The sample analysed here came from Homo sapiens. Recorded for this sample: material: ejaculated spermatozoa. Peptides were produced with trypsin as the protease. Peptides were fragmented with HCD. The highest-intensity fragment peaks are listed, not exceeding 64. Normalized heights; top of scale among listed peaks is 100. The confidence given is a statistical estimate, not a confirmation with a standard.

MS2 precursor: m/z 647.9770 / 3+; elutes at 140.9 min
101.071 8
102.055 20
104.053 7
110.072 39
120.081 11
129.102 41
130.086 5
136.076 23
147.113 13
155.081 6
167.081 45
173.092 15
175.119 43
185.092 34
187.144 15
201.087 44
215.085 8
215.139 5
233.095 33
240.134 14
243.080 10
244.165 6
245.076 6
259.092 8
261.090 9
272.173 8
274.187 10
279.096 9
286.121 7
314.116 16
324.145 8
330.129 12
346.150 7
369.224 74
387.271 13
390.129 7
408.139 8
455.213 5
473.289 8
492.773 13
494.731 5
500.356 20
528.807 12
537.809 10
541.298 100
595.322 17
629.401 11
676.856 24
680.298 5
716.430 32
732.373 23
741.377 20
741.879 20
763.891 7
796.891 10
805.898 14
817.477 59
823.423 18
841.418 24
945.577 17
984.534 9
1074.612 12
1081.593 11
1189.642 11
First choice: EMAEEYDEKTSELLVR
Match confidence: high, 99%
Elemental formula: C82H132N20O32S | Calculated mass: 1940.9037 Da | Precursor mass error: +2.8 ppm | Explained intensity: 55% | Backbone bonds with an ion: 14 of 15 | Organism: Homo sapiens
Peak identities:
102.055 → a1
104.053 → imm. M
136.076 → imm. Y
173.092 → int(AE-CO)
175.119 → y1
201.087 → int(AE)
233.095 → a2
243.080 → b2-H2O
245.076 → int(DE)
259.092 → int(EE)
261.090 → b2
274.187 → y2
279.096 → int(YD)
314.116 → b3-H2O
330.129 → int(AEE)
387.271 → y3
390.129 → int(EYD-H2O)
408.139 → int(EYD)
473.289 → y8++
500.356 → y4
528.807 → y9-H2O++
537.809 → y9++
595.322 → y10++
629.401 → y5
676.856 → y11++
716.430 → y6
732.373 → y12-H2O++
741.377 → y12++
741.879 → y12++ iso1
796.891 → y13-H2O++
805.898 → y13++
817.477 → y7
841.418 → y14++
945.577 → y8
1074.612 → y9
1189.642 → y10